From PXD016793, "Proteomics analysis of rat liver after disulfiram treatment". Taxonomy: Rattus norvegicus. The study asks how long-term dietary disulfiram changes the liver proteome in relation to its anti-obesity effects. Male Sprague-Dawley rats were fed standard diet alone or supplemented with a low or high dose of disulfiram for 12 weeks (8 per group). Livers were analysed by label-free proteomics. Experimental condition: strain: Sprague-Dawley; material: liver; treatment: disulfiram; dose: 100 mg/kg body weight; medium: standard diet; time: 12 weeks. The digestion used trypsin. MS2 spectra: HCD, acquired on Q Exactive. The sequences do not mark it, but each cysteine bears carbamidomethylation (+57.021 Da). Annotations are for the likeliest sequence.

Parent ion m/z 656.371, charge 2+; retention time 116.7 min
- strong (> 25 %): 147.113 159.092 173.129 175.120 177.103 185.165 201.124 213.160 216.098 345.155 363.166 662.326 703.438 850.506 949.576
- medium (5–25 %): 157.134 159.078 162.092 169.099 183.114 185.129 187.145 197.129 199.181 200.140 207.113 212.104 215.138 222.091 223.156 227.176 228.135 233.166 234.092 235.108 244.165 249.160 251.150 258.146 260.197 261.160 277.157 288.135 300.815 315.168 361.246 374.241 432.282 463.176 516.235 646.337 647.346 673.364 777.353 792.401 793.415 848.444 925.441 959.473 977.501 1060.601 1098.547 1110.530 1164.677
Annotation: 147.11 y1; 260.20 y2; 361.25 y3; 432.28 y4; 703.44 y7; 850.51 y8; 949.58 y9; 1164.68 y11; 235.11 b2; 363.17 b3; 1060.60 y10-NH3; 345.16 b3-H2O; 207.11 a2; 315.17 int SQV
Interpretation: FSQVFGTLATLK
Match probability: 0.99
Also possible: nothing close
PTMs: none
Elemental formula: C62H98N14O17
Monoisotopic mass: 1310.7234 Da
Intensity explained: 32%
Bonds covered: 9 of 11
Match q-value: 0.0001
Organism: Rattus norvegicus
Neutral mass: 1310.727 Da